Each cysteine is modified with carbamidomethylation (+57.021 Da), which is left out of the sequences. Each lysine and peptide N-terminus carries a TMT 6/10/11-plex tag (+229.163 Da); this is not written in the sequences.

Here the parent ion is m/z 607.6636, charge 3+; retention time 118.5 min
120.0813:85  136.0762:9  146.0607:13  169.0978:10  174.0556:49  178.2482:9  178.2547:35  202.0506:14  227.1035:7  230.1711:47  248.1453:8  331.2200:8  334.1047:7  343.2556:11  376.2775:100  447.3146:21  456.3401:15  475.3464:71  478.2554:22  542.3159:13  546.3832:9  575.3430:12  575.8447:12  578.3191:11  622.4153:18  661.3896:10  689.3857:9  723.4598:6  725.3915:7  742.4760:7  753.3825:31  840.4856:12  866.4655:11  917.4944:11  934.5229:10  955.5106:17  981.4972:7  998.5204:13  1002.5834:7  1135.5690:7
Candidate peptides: {"TM[Oxidation]QFLDW[Dioxidation]FVK": "highly likely"}
Theoretical neutral mass: 1819.9584 Da
Precursor mass error: +5.8 ppm
Bonds covered: 8 of 9
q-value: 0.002
Stretches of unproven order: Q3-F4
Fragment matches: 376.28 [y1] | 475.35 [y2] | 622.42 [y3] | 840.49 [y4] | 955.51 [y5] | 331.22 [b1] | 478.26 [b2] | 753.38 [b4] | 866.47 [b5] | 981.50 [b6] | 542.32 [b3-CH4SO] | 689.39 [b4-CH4SO] | 917.49 [b6-CH4SO] | 1135.57 [b7-CH4SO] | 578.32 [a3] | 725.39 [a4] | 334.10 [int DW[Dioxidation]] | 120.08 [Imm-F] | 230.17 [intact tag]

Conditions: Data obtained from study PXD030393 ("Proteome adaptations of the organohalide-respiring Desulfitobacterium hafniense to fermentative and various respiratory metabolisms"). Material from Desulfitobacterium hafniense DCB-2 was analysed. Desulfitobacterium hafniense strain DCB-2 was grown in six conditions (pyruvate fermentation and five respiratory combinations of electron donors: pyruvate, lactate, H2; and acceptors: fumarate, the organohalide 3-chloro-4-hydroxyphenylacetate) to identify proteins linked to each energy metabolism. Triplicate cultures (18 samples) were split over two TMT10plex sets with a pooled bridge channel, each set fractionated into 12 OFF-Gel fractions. Recorded for this sample: strain: DCB-2; material: cells; extract: OFF-Gel peptide fraction; fraction: 07. The proteins underwent trypsin digestion. The spectra come from Orbitrap Fusion Lumos, and fragmentation was by HCD.